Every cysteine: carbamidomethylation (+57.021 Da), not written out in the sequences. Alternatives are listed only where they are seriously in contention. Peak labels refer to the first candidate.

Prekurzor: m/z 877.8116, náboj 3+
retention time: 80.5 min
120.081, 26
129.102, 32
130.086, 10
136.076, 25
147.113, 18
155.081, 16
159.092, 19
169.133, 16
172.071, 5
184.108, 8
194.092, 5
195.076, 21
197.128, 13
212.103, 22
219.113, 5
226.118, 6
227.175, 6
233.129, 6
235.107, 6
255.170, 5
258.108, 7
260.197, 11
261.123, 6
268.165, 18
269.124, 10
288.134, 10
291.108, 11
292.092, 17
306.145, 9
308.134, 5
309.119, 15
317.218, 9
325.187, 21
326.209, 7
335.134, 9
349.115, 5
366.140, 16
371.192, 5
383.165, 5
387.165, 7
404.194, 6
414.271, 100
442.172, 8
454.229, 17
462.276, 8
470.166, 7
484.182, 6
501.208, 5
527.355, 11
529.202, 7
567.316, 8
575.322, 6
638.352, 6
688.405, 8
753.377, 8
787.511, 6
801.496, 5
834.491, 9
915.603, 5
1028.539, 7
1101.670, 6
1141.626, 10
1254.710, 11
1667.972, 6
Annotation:
120.08	Imm-F
129.10	y1-H2O
130.09	y1-NH3
136.08	Imm-Y
147.11	y1
155.08	internal PG
169.13	internal PV-CO
172.07	internal NG
184.11	a2
194.09	b2-H2O
195.08	b2-NH3
197.13	internal PV
212.10	b2
219.11	internal AF
227.18	internal II
235.11	internal YA
258.11	internal QE
260.20	y2
268.17	internal IPG
269.12	internal PNG
288.13	internal AFS-H2O
306.15	internal AFS
308.13	b3-H2O
309.12	b3-NH3
317.22	y3
325.19	internal PVQ
335.13	internal NGY
366.14	b4-NH3
371.19	internal QEL
383.17	b4
414.27	y4
454.23	internal PVQE
527.36	y5
529.20	b5-NH3
567.32	internal PVQEL
638.35	internal PVQELA
787.51	y7
834.49	y15^2
915.60	y8
1101.67	y10
1667.97	y15
Interpretation: NPNGYAFSLPVQELADKFIIPGLK
Assignment confidence: 0.90
Modified residues: none
Theoretical neutral mass: 2630.4108 Da
Error: +0.8 ppm
Matched intensity: 76%
Bond coverage: 11 of 23
Neutral mass: 2630.413 Da

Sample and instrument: The protein sample was treated with trypsin for digestion. Instrument of acquisition: Q Exactive.